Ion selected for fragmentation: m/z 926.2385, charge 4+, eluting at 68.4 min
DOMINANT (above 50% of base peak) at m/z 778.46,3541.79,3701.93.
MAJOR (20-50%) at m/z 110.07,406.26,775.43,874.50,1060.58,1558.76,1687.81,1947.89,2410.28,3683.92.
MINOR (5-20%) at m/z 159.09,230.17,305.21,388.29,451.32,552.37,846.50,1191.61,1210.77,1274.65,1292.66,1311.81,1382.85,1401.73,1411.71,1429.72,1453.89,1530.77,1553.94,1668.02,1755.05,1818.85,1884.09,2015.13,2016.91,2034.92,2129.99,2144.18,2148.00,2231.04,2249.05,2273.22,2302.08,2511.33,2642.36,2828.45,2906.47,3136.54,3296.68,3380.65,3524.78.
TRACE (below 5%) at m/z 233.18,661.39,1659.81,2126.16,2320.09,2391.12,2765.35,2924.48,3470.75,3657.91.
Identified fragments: 451.32: y1, 552.37: y2, 778.46: y4, 1210.77: y5, 1311.81: y6, 1382.85: y7, 1453.89: y8, 1668.02: y10, 1755.05: y11, 1884.09: y12, 2015.13: y13, 2144.18: y14, 2273.22: y15, 2410.28: y16, 2511.33: y17, 2642.36: y18, 2828.45: y19, 3296.68: y24, 406.26: b1, 661.39: b4, 775.43: b5, 874.50: b6, 1060.58: b7, 1191.61: b8, 1292.66: b9, 1429.72: b10, 1558.76: b11, 1687.81: b12, 1818.85: b13, 1947.89: b14, 2034.92: b15, 2148.00: b16, 2249.05: b17, 2320.09: b18, 2391.12: b19, 2924.48: b21, 2126.16: y14-H2O, 1274.65: b9-H2O, 1411.71: b10-H2O, 2016.91: b15-H2O, 2129.99: b16-H2O, 2231.04: b17-H2O, 2302.08: b18-H2O, 2906.47: b21-H2O, 846.50: a6, 1401.73: a10, 1530.77: a11, 1659.81: a12, 3701.93: parent, 110.07: Imm-H, 159.09: Imm-W, 305.21: whole tag
Best candidate: (tmtpro)-TPTGNVWMTHEEMESLTAATK(tmtpro)PETK(tmtpro)
Chance of being right: 99%
Calculated monoisotopic mass: 3700.9262 Da
Precursor mass error: -0.4 ppm
Bond coverage: 21 of 24
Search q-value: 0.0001

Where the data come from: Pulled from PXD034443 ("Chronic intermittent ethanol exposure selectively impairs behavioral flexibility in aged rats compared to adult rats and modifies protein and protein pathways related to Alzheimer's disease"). Material from Rattus norvegicus was analysed. Sample conditions: material: hippocampus; time: aged (70 weeks old at start); tmt mix: ethanol gavage and water gavage rats; fraction: 3. Protein cleavage by trypsin. These spectra were measured on Q Exactive HF.